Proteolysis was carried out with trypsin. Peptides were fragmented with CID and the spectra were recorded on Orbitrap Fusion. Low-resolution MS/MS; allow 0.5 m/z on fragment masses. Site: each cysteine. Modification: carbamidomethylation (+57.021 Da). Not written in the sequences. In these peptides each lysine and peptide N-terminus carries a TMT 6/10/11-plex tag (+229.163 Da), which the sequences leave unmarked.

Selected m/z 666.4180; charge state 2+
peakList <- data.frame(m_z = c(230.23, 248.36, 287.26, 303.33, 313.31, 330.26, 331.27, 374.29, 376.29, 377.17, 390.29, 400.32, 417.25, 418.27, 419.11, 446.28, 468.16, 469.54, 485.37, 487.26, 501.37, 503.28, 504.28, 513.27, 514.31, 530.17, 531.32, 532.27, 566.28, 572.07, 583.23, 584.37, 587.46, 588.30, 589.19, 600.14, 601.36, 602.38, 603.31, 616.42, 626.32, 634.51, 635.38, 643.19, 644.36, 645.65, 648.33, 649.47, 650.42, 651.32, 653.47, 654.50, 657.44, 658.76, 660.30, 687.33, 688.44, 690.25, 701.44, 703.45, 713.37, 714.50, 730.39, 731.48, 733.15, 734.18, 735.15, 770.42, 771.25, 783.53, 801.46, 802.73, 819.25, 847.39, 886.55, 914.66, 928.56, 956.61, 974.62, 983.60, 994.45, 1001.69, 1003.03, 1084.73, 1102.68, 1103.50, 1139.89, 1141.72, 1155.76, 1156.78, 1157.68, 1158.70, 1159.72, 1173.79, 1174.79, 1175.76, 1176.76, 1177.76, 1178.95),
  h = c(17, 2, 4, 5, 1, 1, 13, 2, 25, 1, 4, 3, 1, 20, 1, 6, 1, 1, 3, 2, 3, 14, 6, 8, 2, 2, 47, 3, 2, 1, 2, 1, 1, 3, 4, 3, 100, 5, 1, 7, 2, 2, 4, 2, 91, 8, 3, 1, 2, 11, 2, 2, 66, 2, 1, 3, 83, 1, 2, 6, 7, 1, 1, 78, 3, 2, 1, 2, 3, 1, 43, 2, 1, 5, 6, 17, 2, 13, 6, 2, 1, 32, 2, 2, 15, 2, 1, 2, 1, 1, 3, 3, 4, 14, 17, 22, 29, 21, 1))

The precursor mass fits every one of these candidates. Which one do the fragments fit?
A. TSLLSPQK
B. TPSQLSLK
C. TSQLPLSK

(A)
The number of matched b and y ions is 14 for A, 6 for B and 7 for C.

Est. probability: 99%
Peak labels: {"601.36": "y3", "644.36": "b4", "688.44": "y4", "731.48": "b5", "657.44": "prec-H2O(2+)", "531.32": "b3", "801.46": "y5", "1001.69": "y7", "376.29": "y1", "418.27": "b2", "914.66": "y6", "503.28": "a3", "956.61": "b7", "331.27": "b1", "513.27": "b3-H2O", "713.37": "b5-H2O", "616.42": "a4", "703.45": "a5", "303.33": "a1", "602.38": "y3 isotope", "390.29": "a2", "532.27": "b3 isotope", "501.37": "y7(2+)", "400.32": "b2-H2O", "928.56": "a7", "514.31": "b3-H2O isotope", "714.50": "b5-H2O isotope", "419.11": "b2 isotope", "377.17": "y1 isotope"}